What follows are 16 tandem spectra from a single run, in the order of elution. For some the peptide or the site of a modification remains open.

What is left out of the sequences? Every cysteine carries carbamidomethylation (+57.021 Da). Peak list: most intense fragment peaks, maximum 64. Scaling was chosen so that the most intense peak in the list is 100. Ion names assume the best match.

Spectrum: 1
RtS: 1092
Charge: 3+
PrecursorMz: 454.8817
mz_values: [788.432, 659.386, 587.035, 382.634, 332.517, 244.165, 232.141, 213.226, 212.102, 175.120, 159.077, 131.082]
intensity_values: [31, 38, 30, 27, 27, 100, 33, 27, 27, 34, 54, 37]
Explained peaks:
ion	m/z
y1+ +R	175.120
y2+ +G	232.141
y6+	659.386
y7+ +E	788.432
b2+ +TG	159.077
a2+	131.082
Best hit: TGDGPM(ox)EAVKEGR
How sure: high
Chemical formula: C54H91N17O22S

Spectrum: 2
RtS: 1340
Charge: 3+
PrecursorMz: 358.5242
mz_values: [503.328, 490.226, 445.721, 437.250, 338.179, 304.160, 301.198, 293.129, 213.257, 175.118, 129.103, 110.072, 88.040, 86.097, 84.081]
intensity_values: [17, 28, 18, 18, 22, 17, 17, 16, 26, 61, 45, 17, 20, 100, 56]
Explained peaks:
ion	m/z
y1+ +R	175.118
y2+ +E	304.160
y4+ +GE	490.226
imm(K-NH3)	84.081
imm(L/I)	86.097
imm(D)	88.040
Best hit: KLNIDGEER
How sure: high
Chemical formula: C44H76N14O17

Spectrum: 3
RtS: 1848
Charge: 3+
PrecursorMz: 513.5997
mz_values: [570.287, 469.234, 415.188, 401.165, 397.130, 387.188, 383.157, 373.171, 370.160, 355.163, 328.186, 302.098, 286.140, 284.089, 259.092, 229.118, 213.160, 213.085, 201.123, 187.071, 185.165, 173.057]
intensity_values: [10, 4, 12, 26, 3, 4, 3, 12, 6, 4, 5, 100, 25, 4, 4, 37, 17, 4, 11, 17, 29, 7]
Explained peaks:
ion	m/z
b2+ +DI	229.118
b4+ +AD	415.188
b5++ +R	286.140
a2+	201.123
a4+	387.188
Best hit: DIADRIAAAWGSHR
How sure: low

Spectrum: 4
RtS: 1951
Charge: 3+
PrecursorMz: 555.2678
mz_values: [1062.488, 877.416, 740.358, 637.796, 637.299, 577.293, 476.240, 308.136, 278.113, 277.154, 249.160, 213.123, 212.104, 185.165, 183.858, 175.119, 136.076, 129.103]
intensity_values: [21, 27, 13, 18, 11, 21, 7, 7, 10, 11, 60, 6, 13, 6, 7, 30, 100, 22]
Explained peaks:
ion	m/z
y1+ +R	175.119
y4+ +SVD	476.240
y5+ +T	577.293
y6+ +Y	740.358
y7+ +H	877.416
y9+ +GQ	1062.488
y11++ +PN	637.299
b2+ +IY	277.154
a2+	249.160
int NP	212.104
int YN	278.113
imm(Y)	136.076
Best hit: IYNPNGQHYTSVDR
How sure: very high
Chemical formula: C72H106N22O24

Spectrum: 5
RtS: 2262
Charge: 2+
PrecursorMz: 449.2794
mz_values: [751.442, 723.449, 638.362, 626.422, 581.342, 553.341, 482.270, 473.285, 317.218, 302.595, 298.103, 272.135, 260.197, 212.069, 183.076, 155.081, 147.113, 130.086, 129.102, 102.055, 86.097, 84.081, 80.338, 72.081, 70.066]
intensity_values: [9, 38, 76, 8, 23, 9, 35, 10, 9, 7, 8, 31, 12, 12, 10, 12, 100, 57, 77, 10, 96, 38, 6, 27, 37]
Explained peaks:
ion	m/z
y1+ +K	147.113
y2+ +L	260.197
y3+ +G	317.218
y6+ +PLV	626.422
b2+ +RD	272.135
b4+ +PL	482.270
b5+ +V	581.342
b6+ +G	638.362
b7+ +L	751.442
y1-H2O+	129.102
y1-NH3+	130.086
a7+	723.449
imm(P)	70.066
imm(V)	72.081
imm(K-NH3)	84.081
imm(L/I)	86.097
Best hit: RDPLVGLK
How sure: very high
Chemical formula: C40H72N12O11

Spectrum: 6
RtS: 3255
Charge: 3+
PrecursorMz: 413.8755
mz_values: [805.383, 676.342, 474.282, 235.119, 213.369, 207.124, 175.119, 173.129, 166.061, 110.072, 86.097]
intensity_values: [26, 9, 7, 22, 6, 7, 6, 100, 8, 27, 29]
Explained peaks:
ion	m/z
y1+ +R	175.119
y3+ +WI	474.282
y5+ +SD	676.342
y6+ +E	805.383
a2+	173.129
int PH-CO	207.124
int PH	235.119
imm(L/I)	86.097
imm(H)	110.072
Best hit: SLPHESDWIR
How sure: high
Chemical formula: C55H82N16O17

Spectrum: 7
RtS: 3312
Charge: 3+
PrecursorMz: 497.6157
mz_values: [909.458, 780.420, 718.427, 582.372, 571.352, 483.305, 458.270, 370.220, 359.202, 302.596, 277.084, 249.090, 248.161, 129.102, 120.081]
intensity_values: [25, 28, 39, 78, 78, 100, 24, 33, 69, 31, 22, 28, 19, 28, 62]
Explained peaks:
ion	m/z
y2+ +TK	248.161
y7+	780.420
y8+ +E	909.458
b3+ +NRV	370.220
b4+ +I	483.305
b5+ +V	582.372
y1-H2O+	129.102
Best hit: NRVIVEGVNYVTK
How sure: high
Chemical formula: C66H111N19O20

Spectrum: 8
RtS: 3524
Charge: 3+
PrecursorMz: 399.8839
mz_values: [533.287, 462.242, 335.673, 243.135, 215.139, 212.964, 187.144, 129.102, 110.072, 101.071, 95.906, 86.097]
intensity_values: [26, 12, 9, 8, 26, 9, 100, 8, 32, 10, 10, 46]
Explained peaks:
ion	m/z
y3+ +WTR	462.242
y4+ +A	533.287
y5++ +H	335.673
b2+ +TL	215.139
a2+	187.144
int LE	243.135
imm(L/I)	86.097
imm(H)	110.072
Best hit: TLELAHAWTR
How sure: high
Chemical formula: C54H84N16O15

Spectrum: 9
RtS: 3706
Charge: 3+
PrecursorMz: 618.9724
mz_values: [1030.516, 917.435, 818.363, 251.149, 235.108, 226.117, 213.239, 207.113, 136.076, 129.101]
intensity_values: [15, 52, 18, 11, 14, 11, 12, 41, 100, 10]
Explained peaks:
ion	m/z
y6+	818.363
y7+ +V	917.435
y8+ +I	1030.516
b2+ +YA	235.108
a2+	207.113
int QP	226.117
int HI	251.149
imm(Y)	136.076
Best hit: YAEQPVHIVYTEYSR
How sure: high
Chemical formula: C85H123N21O26

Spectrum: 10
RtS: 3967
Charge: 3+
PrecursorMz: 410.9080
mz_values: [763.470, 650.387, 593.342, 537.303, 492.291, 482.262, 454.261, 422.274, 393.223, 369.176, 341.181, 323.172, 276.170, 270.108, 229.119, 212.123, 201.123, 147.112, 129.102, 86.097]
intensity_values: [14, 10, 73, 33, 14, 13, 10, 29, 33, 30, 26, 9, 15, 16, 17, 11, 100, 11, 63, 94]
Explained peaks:
ion	m/z
y1+ +K	147.112
y3+ +FK	422.274
y4+ +D	537.303
y5+ +I	650.387
y6+ +L	763.470
b4+	369.176
y1-H2O+	129.102
a4+	341.181
int PDG	270.108
int PDGVL	482.262
imm(L/I)	86.097
Best hit: VPDGVLIDFKK
How sure: very high
Chemical formula: C58H95N13O16

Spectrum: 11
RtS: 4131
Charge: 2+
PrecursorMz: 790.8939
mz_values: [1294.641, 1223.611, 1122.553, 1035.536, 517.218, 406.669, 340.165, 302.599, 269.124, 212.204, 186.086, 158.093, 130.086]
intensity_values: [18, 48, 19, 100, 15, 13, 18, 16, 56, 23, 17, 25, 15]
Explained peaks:
ion	m/z
y9+	1035.536
y10+ +S	1122.553
y11+ +T	1223.611
y12+ +A	1294.641
b2+ +NA	186.086
y1-NH3+	130.086
b3-H2O+	269.124
b4-H2O+	340.165
a2+	158.093
Best hit: NATATSPEDVYTALK
How sure: high
Chemical formula: C68H109N17O26

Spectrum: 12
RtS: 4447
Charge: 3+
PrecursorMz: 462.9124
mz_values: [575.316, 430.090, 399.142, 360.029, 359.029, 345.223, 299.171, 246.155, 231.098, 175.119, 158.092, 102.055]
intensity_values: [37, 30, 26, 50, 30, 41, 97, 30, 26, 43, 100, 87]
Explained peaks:
ion	m/z
y1+ +R	175.119
y2+ +A	246.155
y3+ +V	345.223
y5+ +TE	575.316
b3+ +NAL	299.171
a2+	158.092
int ET	231.098
imm(E)	102.055
Best hit: NALIAEAETEVAR
How sure: high
Chemical formula: C58H99N17O22

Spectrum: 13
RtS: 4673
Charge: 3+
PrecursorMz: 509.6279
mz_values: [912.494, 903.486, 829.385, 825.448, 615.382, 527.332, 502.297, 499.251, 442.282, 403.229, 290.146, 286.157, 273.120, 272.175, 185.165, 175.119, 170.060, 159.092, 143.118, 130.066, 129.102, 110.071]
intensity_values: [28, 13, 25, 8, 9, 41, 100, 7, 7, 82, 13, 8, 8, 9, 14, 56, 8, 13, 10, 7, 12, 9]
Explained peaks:
ion	m/z
y1+ +R	175.119
y2+ +D	290.146
y3+ +I	403.229
y4+ +V	502.297
y5+ +L	615.382
y9+	903.486
b4+	527.332
b9+	912.494
y2-NH3+	273.120
int VW	286.157
int PSGGSL	499.251
imm(W)	159.092
Best hit: KVWLPSGGSLVIDR
How sure: very high
Chemical formula: C70H115N19O19

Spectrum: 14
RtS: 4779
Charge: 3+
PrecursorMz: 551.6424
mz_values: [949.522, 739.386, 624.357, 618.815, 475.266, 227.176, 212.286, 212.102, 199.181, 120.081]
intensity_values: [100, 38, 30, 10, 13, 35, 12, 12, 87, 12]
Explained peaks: no ion series assigned
Best hit: no reliable match

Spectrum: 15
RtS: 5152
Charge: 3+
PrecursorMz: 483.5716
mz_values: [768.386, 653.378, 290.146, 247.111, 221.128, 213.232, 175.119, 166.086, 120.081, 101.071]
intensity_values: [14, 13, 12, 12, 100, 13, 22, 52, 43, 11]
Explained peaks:
ion	m/z
y1+ +R	175.119
y2+ +D	290.146
y5+ +IIH	653.378
y6+ +D	768.386
a2+	221.128
int VM(ox)	247.111
imm(F)	120.081
Best hit: TFVM(ox)WDIIHDR
How sure: moderate
Other candidates: TFVM(ox)WDLIHDR (very low)
These differ only by I and L, which have the same mass.

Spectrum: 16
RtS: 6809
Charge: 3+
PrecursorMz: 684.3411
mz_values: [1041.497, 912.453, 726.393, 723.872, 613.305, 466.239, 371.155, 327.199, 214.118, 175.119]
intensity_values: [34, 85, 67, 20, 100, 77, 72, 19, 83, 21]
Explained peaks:
ion	m/z
y1+ +R	175.119
y4+ +GFS	466.239
y5+ +F	613.305
y6+ +L	726.393
y8+ +GE	912.453
y9+ +E	1041.497
b3+ +AAA	214.118
b4+ +I	327.199
int PGTD	371.155
Best hit: AAAIAEPGTDIEGELFGFSR
How sure: high
Chemical formula: C91H139N23O31

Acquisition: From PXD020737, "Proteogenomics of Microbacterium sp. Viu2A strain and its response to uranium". Organism of origin: Microbacterium sp. Experimental condition: strain: Viu2A. The digesting enzyme was trypsin. Spectrometer: Q Exactive HF.